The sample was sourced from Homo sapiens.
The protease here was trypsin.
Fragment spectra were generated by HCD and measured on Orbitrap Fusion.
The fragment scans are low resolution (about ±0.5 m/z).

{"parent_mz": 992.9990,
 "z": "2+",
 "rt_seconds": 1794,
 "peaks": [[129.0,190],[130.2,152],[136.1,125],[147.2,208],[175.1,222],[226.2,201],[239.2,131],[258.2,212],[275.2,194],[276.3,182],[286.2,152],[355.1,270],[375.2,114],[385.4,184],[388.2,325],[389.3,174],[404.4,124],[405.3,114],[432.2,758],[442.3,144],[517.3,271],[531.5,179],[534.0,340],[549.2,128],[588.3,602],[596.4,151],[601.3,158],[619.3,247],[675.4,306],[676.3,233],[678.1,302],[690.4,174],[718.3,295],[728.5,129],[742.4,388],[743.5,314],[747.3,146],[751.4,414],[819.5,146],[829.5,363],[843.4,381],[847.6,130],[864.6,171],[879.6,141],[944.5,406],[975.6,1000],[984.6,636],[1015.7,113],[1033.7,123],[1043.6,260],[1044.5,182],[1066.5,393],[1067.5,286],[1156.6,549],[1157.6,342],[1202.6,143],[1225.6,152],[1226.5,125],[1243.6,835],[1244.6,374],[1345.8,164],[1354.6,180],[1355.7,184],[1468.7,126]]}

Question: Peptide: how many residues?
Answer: A total of 18 residues.

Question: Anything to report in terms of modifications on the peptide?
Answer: None to report.

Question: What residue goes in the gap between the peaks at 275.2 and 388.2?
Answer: For a gap of 113.0, the match is leucine or isoleucine (L/I), with residue mass 113.1.

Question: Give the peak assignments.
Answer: 1243.6 b12, 1156.6 b11, 944.5 b9, 742.4 y6, 843.4 b8, 1244.6 b12 isotope, 829.5 y7, 1157.6 b11 isotope, 388.2 y3, 517.3 y4, 1043.6 b10, 258.2 y2-NH3, 147.2 y1, 275.2 y2, 129.0 a1 or y1-H2O, 1355.7 y12-NH3, 1044.5 b10 isotope, 1225.6 b12-H2O, 596.4 b6-NH3, 879.6 y16 2+, 1468.7 b14, 1226.5 b12-H2O isotope

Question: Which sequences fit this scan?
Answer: {"RASPNSDDTVLSPQELQK": "99%"}

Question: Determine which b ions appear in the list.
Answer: b8, b9, b10, b11, b12 and b14.

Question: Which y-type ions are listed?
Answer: y1, y2, y3, y4, y6, y7 and y16.

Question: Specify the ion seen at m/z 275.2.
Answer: m/z 275.2 is due to y2, that is, the last 2 residues (QK), charge 1+.